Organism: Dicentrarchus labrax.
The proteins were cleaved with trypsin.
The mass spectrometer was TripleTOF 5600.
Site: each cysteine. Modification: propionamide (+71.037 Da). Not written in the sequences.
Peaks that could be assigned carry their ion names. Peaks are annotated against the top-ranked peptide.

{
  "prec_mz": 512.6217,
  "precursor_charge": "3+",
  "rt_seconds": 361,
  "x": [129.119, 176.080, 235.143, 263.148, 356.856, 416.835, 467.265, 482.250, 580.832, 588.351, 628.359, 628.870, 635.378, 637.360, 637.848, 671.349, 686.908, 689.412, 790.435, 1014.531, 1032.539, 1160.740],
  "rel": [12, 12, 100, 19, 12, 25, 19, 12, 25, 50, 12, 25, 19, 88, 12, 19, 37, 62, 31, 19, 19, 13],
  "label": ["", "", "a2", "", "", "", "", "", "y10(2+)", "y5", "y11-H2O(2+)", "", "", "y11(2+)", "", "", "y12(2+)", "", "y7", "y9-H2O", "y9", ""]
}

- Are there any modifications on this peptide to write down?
  None to report.

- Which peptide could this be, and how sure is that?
  YVIKNQTTGDRLK
Probability: 99%

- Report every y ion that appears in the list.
  y5, y7, y9, y10, y11 and y12.